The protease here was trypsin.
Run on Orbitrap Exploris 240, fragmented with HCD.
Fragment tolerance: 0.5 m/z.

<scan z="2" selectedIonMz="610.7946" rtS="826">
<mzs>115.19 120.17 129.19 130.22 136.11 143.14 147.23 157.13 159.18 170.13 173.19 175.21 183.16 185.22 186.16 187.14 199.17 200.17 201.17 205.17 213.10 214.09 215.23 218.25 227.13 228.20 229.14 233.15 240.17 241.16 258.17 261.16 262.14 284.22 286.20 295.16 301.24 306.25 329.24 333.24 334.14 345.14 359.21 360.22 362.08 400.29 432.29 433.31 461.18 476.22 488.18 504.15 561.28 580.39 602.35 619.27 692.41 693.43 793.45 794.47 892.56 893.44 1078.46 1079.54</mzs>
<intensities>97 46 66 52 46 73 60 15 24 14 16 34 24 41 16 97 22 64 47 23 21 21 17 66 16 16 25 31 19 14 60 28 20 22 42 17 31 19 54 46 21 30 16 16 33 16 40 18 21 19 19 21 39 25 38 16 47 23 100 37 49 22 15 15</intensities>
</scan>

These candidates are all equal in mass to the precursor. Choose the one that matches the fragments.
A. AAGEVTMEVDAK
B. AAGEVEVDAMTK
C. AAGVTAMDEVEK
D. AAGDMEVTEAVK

A, namely AAGEVTMEVDAK.

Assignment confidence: 0.99
Fragment annotation:
793.45	y7
115.19	a2
143.14	b2
218.25	y2
129.19	y1-H2O
200.17	b3
147.23	y1
329.24	b4
892.56	y8
692.41	y6
333.24	y3
432.29	y4
561.28	y5
794.47	y7 isotope
301.24	a4
183.16	b3-NH3
693.43	y6 isotope
893.44	y8 isotope
400.29	a5
1078.46	y10